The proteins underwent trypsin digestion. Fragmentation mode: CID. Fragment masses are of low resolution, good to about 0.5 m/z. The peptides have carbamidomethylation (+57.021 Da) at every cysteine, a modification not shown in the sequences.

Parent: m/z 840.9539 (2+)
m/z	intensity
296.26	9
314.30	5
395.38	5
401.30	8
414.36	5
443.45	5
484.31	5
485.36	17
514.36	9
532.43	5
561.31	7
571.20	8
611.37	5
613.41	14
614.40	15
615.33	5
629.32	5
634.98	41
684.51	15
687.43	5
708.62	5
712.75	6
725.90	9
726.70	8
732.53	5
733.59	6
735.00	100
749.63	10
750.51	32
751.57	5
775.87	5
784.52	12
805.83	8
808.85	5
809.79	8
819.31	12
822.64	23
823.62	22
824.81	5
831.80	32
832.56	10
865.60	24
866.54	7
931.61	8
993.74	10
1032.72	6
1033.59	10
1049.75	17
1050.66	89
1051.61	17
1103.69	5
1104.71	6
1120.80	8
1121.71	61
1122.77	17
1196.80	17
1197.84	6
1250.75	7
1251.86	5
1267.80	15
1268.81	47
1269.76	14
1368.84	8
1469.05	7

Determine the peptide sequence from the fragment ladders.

With m/z 840.9539 and charge 2+, the precursor has a neutral mass of 1679.893 Da.

y ladder as read from the C-terminus, with water plus a proton (19.018) as the base:
y? 414.36: +395.34 = a gap (residues unknown)
y? 485.36: +71.00 = A
y? 614.40: +129.04 = E
y? 750.51: +136.11 = a gap (residues unknown)
y? 865.60: +115.09 = D
y? 993.74: +128.14 = K/Q
y? 1050.66: +56.92 = G
y? 1121.71: +71.05 = A
y? 1268.81: +147.10 = F
Interval from the last y ion to the full peptide (MH+): 412.09 = a gap (residues unknown)

The b series is read from the N-terminus and starts from a proton (1.007):
b? 314.30: +313.29 = a gap (residues unknown)
b? 931.61: +617.31 = a gap (residues unknown)
b? 1196.80: +265.19 = a gap, perhaps H + K/Q
b? 1267.80: +71.00 = A
b? 1368.84: +101.04 = T
Taking water and the last b ion from MH+ leaves 294.05 = a gap, perhaps F + F, or F + M(+15.99), or M + Y, or M(+15.99) + M(+15.99)

Between the cleavages of b 314.30 and y 1268.81, by the precursor mass: 98.80 = V

Reading, N- to C-terminus: [313.29]VFAG(K/Q)D[136.11]EAT[294.05] (unresolved stretches are given as masses).

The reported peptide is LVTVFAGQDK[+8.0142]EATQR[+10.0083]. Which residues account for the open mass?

313.29 = LVT (calculated 313.200)
136.11 = K[+8.0142] (calculated 136.109)
294.05 = QR[+10.0083] (calculated 294.168)
Calculated mass 1679.896 Da; observed 1679.893 Da.

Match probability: 99%
Assignments: 414.36 [y3], 485.36 [y4], 614.40 [y5], 750.51 [y6], 865.60 [y7], 993.74 [y8], 1050.66 [y9], 1121.71 [y10], 561.31 [y10 2+], 1268.81 [y11], 634.98 [y11 2+], 684.51 [y12 2+], 735.00 [y13 2+], 784.52 [y14 2+], 314.30 [b3], 931.61 [b9], 1196.80 [b11], 1267.80 [b12], 1368.84 [b13], 732.53 [y6-H2O], 733.59 [y6-NH3], 1032.72 [y9-H2O], 1033.59 [y9-NH3], 1103.69 [y10-H2O], 1104.71 [y10-NH3], 395.38 [b4-H2O], 613.41 [b6-H2O], 1049.75 [b10-H2O], 532.43 [a5], 296.26 [y2-NH3 or b3-H2O], 831.80 [p-H2O 2+], 615.33 [y5 13C], 751.57 [y6 13C], 866.54 [y7 13C], 1051.61 [y9 13C], 1122.77 [y10 13C], 1197.84 [b11 13C], 1269.76 [y11 13C]